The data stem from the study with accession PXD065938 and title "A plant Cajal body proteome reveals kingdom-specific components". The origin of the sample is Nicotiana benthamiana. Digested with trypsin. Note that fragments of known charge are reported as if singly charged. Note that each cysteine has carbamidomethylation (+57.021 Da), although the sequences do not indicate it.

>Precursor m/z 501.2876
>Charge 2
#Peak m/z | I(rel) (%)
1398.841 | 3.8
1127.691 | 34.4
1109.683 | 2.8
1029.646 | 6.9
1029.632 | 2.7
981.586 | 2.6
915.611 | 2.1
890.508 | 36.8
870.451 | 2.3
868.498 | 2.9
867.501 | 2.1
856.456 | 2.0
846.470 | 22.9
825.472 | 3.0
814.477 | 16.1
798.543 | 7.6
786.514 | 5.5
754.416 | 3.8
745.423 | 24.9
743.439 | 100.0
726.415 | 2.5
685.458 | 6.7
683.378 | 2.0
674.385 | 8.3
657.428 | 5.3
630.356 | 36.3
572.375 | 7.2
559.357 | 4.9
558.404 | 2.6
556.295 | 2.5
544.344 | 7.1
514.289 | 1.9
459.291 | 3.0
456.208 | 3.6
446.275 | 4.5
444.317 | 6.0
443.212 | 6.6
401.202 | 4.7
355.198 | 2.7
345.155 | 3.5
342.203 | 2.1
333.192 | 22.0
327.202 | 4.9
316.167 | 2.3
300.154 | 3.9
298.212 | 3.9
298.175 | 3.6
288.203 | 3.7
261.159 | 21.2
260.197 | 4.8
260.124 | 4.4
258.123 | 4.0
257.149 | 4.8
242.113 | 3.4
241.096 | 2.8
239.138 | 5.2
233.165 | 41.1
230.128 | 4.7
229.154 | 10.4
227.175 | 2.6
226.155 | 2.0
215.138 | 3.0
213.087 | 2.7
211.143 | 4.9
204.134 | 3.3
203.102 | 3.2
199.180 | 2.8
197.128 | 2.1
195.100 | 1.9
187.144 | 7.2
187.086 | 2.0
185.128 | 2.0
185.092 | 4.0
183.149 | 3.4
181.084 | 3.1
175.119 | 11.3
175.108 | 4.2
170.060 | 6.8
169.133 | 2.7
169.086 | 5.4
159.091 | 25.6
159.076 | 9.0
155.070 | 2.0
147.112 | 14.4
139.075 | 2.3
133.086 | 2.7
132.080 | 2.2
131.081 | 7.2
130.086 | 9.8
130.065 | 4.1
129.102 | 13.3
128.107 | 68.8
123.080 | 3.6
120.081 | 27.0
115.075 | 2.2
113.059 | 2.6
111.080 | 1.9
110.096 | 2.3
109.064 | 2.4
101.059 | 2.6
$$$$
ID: [+42.0106]-LTADLIWK
Confidence: high, 90%
Not ruled out: n/a
Molecular formula: C48H76N10O13; Theoretical neutral mass: 1000.5593 Da; Share of listed intensity explained: 31%; Stretches of unproven order: none
Assigned peaks: 147.112 y1; 333.192 y2; 446.275 y3; 559.357 y4; 674.385 y5; 745.423 y6; 846.470 y7; 257.149 b2; 443.212 b4; 556.295 b5; 129.102 y1-H2O; 130.086 y1-NH3; 316.167 y2-NH3; 239.138 b2-H2O; 128.107 a1; 229.154 a2; 300.154 int(ADL); 342.203 int(DLI); 401.202 int(TADL); 159.091 W immonium